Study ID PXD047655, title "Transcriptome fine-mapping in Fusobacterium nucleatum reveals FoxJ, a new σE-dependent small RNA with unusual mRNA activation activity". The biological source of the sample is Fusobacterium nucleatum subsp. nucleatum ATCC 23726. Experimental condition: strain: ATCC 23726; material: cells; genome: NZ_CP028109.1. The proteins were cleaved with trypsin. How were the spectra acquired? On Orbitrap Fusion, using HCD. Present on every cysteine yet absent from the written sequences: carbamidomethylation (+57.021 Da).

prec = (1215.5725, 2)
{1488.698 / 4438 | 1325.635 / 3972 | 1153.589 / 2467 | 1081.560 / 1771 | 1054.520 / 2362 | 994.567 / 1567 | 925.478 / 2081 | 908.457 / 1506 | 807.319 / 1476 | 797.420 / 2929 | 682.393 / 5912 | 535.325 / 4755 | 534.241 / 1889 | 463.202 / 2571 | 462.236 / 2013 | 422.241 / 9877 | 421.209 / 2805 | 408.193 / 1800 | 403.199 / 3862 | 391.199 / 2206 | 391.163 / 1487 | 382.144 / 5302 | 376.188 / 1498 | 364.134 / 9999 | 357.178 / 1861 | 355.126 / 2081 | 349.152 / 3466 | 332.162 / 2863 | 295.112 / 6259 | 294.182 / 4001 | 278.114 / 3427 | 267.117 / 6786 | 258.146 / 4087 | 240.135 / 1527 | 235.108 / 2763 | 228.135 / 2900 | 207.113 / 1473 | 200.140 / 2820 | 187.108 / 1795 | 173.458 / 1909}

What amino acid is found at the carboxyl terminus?
Lysine (K).

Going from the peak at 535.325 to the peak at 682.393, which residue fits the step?
A residue mass of 147.068, that of phenylalanine (F), matches the observed gap of 147.068.

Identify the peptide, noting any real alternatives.
- MYSVAYNIYGDVEQDFIGAFK | near certain

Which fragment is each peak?
364.134 is b3-H2O | 422.241 is y4 | 267.117 is a2 | 295.112 is b2 | 682.393 is y6 | 382.144 is b3 | 535.325 is y5 | 1488.698 is y13 | 258.146 is internal SVA | 294.182 is y2 | 1325.635 is y12 | 349.152 is internal AYN | 278.114 is internal YN | 797.420 is y7 | 228.135 is internal NI | 200.140 is internal NI-CO | 421.209 is internal YSVA | 235.108 is internal AY | 463.202 is b4-H2O | 1153.589 is y10 | 1054.520 is y9 | 391.199 is internal YNI | 925.478 is y8 | 462.236 is internal AYNI | 534.241 is b5-H2O | 357.178 is internal VEQ | 187.108 is internal SV | 240.135 is internal SVA-H2O | 908.457 is y8-NH3 | 376.188 is internal DFI | 391.163 is internal QDF | 207.113 is internal AY-CO

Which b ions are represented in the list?
b2 and b3.

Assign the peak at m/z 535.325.
The signal at m/z 535.325 is annotated y5: the last 5 residues (IGAFK), charge 1+.

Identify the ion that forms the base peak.
The peak at m/z 364.134 is the ion b3-H2O, which here means the first 3 residues (MYS), charge 1+ after loss of water.

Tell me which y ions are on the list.
y2, y4, y5, y6, y7, y8, y9, y10, y12 and y13.